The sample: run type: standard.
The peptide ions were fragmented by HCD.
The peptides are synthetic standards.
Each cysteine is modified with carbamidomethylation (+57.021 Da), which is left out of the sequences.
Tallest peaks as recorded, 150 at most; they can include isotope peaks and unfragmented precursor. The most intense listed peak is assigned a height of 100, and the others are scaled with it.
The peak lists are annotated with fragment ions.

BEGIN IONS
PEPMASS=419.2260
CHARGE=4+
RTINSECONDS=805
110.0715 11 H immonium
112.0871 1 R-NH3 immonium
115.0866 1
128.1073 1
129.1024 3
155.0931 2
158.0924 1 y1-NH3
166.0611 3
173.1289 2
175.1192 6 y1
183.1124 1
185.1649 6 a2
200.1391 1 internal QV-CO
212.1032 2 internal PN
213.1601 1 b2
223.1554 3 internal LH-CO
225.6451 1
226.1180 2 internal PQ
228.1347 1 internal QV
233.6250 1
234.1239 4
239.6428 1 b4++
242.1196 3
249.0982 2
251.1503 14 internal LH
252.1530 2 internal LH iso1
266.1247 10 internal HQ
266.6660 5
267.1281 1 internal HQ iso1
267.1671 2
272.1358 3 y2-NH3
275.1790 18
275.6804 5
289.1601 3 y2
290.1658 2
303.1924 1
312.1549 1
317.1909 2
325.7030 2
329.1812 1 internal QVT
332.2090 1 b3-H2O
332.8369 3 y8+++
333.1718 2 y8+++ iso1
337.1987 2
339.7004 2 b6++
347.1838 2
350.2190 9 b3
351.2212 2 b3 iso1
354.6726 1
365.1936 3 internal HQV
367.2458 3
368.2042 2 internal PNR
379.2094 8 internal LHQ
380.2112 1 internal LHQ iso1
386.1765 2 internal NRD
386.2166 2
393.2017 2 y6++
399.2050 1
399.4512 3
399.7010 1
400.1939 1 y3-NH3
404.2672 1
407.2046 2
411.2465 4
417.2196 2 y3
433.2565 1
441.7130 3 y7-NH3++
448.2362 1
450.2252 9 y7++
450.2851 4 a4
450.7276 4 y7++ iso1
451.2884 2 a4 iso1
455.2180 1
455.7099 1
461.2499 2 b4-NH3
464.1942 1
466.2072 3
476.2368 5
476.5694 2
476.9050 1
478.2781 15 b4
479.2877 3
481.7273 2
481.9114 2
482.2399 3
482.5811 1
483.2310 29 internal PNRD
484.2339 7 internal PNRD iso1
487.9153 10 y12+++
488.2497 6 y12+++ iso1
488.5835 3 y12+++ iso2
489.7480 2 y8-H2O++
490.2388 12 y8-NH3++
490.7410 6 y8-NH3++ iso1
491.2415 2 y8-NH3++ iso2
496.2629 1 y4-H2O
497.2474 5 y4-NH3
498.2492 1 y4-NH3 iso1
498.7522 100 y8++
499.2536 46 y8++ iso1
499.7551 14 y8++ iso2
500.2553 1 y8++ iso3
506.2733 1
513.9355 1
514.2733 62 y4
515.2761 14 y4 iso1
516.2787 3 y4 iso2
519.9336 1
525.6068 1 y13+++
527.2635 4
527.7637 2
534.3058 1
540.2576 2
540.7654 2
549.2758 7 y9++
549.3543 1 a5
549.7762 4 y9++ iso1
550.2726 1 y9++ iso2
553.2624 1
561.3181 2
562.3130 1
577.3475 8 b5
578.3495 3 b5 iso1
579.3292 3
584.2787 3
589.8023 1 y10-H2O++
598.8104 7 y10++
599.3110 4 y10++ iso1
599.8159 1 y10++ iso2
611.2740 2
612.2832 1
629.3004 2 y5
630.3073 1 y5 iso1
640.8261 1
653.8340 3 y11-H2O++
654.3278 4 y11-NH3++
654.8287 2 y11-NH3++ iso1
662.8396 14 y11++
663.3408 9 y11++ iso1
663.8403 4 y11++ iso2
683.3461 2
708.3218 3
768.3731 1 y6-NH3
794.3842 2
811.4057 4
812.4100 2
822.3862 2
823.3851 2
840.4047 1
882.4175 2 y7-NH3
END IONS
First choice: VLHQVTPNRDPQNR
Certainty: secure
Next best: -
Share of listed intensity explained: 77%
Observed mass: 1672.875 Da
Residues whose order the peaks leave open: none